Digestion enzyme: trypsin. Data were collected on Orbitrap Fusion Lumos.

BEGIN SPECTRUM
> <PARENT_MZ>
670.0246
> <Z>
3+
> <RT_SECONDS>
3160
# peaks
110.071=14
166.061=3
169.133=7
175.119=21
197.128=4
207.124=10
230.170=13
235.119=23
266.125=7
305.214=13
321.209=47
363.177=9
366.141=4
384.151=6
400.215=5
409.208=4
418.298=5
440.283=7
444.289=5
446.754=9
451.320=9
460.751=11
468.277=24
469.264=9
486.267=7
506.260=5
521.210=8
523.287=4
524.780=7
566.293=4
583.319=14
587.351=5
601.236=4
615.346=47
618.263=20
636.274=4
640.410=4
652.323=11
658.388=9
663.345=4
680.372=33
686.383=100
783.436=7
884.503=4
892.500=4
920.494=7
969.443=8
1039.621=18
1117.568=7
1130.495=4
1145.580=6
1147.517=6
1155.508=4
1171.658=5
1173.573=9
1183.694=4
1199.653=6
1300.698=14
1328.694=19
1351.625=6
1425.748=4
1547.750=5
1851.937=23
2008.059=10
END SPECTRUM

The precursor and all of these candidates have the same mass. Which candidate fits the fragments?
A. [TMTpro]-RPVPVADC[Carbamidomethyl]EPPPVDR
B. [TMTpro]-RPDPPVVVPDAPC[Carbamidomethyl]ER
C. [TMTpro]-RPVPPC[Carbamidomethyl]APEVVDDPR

Option: A; peptide: [TMTpro]-RPVPVADC[Carbamidomethyl]EPPPVDR. A count of matched b and y ions gives 12 for A, 2 for B and 3 for C.

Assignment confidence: 99%
Fragment assignments:
175.12: y1
305.21: intact tag
409.21: internal PPVD
486.27: y4
506.26: internal PPPVD
566.29: y5-NH3
583.32: y5
640.41: b3-NH3
663.35: y6-NH3
680.37: y6
969.44: y8
1039.62: b7
1155.51: y10
1171.66: a8
1199.65: b8
1300.70: a9
1328.69: b9
1351.63: y12
1425.75: b10
1547.75: y14
2008.06: p